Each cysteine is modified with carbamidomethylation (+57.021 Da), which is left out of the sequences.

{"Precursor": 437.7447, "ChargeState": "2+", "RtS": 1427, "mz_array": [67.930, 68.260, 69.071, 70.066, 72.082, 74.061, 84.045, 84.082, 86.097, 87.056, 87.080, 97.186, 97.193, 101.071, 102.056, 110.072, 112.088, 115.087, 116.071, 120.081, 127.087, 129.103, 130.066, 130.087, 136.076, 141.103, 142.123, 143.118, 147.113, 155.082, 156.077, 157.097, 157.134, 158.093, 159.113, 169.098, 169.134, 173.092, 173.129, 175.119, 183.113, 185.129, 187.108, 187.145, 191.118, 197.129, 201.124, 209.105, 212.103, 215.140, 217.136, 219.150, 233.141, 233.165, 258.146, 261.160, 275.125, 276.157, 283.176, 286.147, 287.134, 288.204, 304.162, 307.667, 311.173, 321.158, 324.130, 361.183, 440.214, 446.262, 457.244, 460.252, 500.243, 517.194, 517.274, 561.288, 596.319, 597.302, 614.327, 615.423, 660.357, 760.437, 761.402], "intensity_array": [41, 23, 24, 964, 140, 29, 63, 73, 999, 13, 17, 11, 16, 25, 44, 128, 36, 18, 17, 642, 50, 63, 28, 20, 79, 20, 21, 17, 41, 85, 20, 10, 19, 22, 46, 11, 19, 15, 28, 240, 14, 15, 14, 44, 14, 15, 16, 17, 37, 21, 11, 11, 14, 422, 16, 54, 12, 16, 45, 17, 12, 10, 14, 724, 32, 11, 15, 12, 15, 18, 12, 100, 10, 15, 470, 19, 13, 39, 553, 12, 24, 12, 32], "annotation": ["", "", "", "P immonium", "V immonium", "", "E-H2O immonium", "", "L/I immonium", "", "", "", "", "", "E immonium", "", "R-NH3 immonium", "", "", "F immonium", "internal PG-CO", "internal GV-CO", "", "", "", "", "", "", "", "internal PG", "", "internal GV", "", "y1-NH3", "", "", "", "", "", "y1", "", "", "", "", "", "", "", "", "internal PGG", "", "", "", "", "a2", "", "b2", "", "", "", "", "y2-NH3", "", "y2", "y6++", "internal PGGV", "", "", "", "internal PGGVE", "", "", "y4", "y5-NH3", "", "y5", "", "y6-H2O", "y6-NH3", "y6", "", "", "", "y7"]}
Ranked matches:
* LFPGGVER: 0.99
Molecular formula: C40H63N11O11
Calculated monoisotopic mass: 873.4709 Da
Precursor error: +4.6 ppm
Share of listed intensity explained: 82%
Backbone bonds with an ion: 6 of 7
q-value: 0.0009

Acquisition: Digest: trypsin. Mass spectrometer: Q Exactive HF.